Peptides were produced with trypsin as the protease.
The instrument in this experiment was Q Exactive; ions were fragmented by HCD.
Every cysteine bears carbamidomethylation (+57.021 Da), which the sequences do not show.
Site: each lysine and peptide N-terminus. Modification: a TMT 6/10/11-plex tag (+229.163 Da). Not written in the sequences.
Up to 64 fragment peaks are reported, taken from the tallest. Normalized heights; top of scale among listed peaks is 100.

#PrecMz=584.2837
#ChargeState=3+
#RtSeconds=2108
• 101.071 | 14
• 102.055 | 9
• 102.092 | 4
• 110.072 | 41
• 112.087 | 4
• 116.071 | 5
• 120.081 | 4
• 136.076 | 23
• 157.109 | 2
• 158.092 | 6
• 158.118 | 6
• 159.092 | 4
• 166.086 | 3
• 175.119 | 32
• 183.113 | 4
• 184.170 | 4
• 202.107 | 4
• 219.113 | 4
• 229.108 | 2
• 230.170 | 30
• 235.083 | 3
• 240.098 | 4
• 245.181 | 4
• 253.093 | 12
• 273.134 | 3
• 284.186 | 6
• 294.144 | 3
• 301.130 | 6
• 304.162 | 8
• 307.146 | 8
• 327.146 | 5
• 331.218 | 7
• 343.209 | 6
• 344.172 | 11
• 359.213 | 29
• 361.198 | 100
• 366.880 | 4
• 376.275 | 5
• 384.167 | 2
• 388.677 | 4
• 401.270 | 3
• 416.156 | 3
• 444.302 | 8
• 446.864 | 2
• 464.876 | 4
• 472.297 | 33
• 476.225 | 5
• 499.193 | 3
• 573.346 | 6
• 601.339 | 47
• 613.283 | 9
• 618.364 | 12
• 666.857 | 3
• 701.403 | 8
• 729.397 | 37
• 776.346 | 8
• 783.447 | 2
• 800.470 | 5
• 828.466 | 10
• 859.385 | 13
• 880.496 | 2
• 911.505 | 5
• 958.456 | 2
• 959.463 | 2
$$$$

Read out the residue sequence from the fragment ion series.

The precursor ion at m/z 584.2837 carries charge 3+, so its neutral mass is 1749.829 Da.

In the y series, reading runs from the C-terminus and begins at water plus a proton (19.018):
y1 175.119: +156.101 = R
y2 361.198: +186.079 = W
y3 476.225: +115.027 = D
y4 613.283: +137.058 = H
y5 776.346: +163.063 = Y
Step from the last y ion to MH+: 974.49 = an unread stretch

b fragments, read from the N-terminus, starting with one proton (1.007):
b1 359.213: +358.206 = E with the terminal +229.16
b2 472.297: +113.084 = L/I
b3 601.339: +129.042 = E
b4 729.397: +128.058 = Q
b5 828.466: +99.069 = V

Between the cleavages of b 828.466 and y 776.346, by the precursor mass: 147.03 = M(+15.99)

Record: peptide EIEQVM[+15.9949]YHDWR, matched; mass 1749.835 Da, calculated. These steps cannot tell L from I.

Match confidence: 99%
Peak assignments: imm Q (101.07), imm E (102.06), imm H (110.07), imm R-NH3 (112.09), imm Y (136.08), y1-H2O (157.11), y1-NH3 (158.09), imm W (159.09), y1 (175.12), cleaved tag (230.17), int HD (253.09), int YH-CO (273.13), int YH (301.13), y4++ (307.15), a1 (331.22), y2-NH3 (344.17), b1 (359.21), y2 (361.20), y5++ (388.68), int YHD (416.16), a2 (444.30), b2 (472.30), y3 (476.23), a3 (573.35), b3 (601.34), y4 (613.28), a4 (701.40), b4 (729.40), y5 (776.35), a5 (800.47), b5 (828.47), y6-CH4SO (859.39), b6-CH4SO (911.51), y7-CH4SO (958.46), y7-CH4SO isotope (959.46)